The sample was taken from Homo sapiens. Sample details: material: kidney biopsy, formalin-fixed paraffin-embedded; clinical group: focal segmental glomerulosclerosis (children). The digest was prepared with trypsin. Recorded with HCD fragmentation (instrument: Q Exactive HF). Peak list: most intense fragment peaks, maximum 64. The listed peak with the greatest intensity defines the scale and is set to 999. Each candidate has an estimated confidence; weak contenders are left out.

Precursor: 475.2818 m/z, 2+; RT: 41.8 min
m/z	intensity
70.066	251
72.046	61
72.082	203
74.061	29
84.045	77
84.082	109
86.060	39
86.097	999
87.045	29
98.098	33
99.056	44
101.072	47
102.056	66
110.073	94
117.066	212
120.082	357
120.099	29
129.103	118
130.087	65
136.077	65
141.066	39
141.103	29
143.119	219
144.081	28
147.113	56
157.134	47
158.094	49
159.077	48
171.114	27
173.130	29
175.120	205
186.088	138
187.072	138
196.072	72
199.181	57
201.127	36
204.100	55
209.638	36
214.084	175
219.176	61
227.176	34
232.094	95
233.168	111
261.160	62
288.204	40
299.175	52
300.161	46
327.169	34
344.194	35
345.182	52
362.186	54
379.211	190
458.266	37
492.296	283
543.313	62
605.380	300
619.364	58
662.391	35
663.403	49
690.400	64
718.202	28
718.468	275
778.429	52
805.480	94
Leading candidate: [Carbamidomethyl]-SSLLLGFR
Est. probability: 70%
Neutral mass: 948.549 Da
Peak assignments: {"imm. L/I": 86.097, "a1": 117.066, "imm. F": 120.082, "int. LG-CO": 143.119, "y1-NH3": 158.094, "int. LG": 171.114, "y1": 175.120, "int. LL-CO": 199.181, "a2": 204.100, "b2-H2O": 214.084, "int. LL": 227.176, "b2": 232.094, "b3-H2O": 327.169, "b3": 345.182, "y3-NH3": 362.186, "y3": 379.211, "b4": 458.266, "y4": 492.296, "y5": 605.380, "y6": 718.468}